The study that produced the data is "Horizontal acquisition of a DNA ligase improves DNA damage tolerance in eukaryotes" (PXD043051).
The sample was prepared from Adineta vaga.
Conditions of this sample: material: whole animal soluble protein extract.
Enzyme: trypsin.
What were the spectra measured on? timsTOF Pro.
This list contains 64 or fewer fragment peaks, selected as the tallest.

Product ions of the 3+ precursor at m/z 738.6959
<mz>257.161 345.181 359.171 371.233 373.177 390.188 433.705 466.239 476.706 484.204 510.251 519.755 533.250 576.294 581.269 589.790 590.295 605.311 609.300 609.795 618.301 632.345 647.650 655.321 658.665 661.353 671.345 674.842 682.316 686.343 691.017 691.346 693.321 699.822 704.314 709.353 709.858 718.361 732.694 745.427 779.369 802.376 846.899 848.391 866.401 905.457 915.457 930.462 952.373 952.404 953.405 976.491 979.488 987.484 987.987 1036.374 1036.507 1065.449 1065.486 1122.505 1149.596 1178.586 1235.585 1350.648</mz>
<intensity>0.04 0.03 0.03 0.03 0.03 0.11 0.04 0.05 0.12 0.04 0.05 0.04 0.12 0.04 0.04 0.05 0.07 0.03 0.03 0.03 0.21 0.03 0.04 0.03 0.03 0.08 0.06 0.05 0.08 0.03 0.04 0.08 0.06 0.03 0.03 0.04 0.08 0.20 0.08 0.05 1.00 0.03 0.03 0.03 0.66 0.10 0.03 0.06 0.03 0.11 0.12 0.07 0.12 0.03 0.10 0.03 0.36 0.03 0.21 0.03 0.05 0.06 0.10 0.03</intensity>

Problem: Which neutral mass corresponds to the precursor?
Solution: Evaluating 3 × (m/z − 1.00728) gives 2213.066 Da.

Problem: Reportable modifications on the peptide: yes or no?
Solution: None to report.

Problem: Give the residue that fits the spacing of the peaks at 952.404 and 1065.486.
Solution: The peaks are 113.082 apart, matching leucine or isoleucine (L/I) with residue mass 113.084.

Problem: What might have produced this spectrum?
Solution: TYDKGQSGDLLGLSPTDYAGR, probability 99%

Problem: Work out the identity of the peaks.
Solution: 390.19 = y7++, 433.71 = y8++, 466.24 = y4, 476.71 = b9++, 533.25 = b10++, 581.27 = y5, 589.79 = b11++, 609.30 = b12-H2O++, 618.30 = b12++, 674.84 = b13++, 682.32 = y6, 693.32 = b6, 709.35 = b14-H2O++, 718.36 = b14++, 732.69 = parent-H2O+++, 779.37 = y7, 848.39 = y8-H2O, 866.40 = y8, 952.40 = b9, 953.41 = b9 M+1, 979.49 = y9, 1036.51 = y10, 1065.49 = b10, 1149.60 = y11, 1235.59 = b12

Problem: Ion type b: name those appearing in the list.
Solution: b6, b9, b10, b11, b12, b13 and b14.

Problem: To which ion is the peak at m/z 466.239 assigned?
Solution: m/z 466.239, ion y4, the last 4 residues (YAGR), charge 1+.

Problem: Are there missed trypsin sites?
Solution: Cleavage did not occur after K4; the total is 1.

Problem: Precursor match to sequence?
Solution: Theoretical m/z = 738.6940, thus error = +2.6 ppm.